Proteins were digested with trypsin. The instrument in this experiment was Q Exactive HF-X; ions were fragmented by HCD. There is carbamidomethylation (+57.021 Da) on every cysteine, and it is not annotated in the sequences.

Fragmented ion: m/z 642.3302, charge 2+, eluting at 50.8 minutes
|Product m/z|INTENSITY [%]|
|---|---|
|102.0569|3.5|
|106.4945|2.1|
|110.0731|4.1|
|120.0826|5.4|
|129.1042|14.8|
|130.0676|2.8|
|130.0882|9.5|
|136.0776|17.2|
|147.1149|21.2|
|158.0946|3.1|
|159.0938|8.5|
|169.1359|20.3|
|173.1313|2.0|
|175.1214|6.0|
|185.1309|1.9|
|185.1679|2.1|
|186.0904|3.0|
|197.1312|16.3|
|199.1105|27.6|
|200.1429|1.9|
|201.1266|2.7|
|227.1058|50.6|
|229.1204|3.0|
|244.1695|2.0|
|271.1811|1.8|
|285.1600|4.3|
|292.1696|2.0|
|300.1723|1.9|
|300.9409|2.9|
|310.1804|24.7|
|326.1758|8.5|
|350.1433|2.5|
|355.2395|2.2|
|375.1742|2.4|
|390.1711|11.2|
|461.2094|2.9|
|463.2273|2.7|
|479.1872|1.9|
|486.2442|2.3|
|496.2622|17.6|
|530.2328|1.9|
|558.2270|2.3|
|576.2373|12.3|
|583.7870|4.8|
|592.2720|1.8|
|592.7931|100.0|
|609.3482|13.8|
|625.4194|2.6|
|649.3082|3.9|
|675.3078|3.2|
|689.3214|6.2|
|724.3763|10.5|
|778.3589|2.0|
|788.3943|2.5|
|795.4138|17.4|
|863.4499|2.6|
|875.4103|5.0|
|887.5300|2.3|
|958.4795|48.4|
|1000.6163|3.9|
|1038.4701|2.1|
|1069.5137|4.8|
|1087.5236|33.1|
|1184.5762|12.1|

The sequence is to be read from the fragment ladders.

Precursor m/z 642.3302, charge 2+, neutral mass 1282.646 Da.

Stepping through the y ions from the C-terminus, beginning from water plus a proton (19.018):
y1 147.1149: +128.0971 = K
y2 310.1804: +163.0655 = Y
y3 496.2622: +186.0818 = W
y4 609.3482: +113.0860 = L/I
y5 724.3763: +115.0281 = D
y6 795.4138: +71.0375 = A
y7 958.4795: +163.0657 = Y
y8 1087.5236: +129.0441 = E
y9 1184.5762: +97.0526 = P
From the last y ion to the intact peptide (MH+): 99.08 = V

Beginning at a proton (1.007), read the b ions from the N-terminus:
b2 197.1312: +196.1239 = a gap, perhaps P + V
b3 326.1758: +129.0446 = E
b ion 675.3078: +349.1320 = a gap, perhaps W + Y
b ion 788.3943: +113.0865 = L/I
Gap between the last b ion and the whole peptide (MH+, less water): 477.25 = an open gap

The matching peptide is VPEYADIWYK; 1282.623 Da is its calculated mass. Caveat: nothing in these steps tells L from I.

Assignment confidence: firm, 99%
Peak annotations: 592.79 = y9++, 227.11 = internal PE, 958.48 = y7, 1087.52 = y8, 199.11 = internal PE-CO, 310.18 = y2, 147.11 = y1, 169.14 = a2, 496.26 = y3, 795.41 = y6, 136.08 = imm(Y), 197.13 = b2, 129.10 = y1-H2O, 609.35 = y4, 576.24 = internal PEYAD, 1184.58 = y9, 390.17 = internal PEY, 724.38 = y5, 130.09 = y1-NH3, 326.18 = b3, 159.09 = imm(W), 689.32 = internal PEYADI, 583.79 = y9-H2O++, 1069.51 = y8-H2O, 102.06 = imm(E), 675.31 = b6, 229.12 = internal DI, 461.21 = internal PEYA, 463.23 = internal YADI, 201.13 = internal DI-CO, 788.39 = b7, 486.24 = internal ADIW, 292.17 = y2-H2O, 479.19 = internal EYAD, 300.17 = internal IW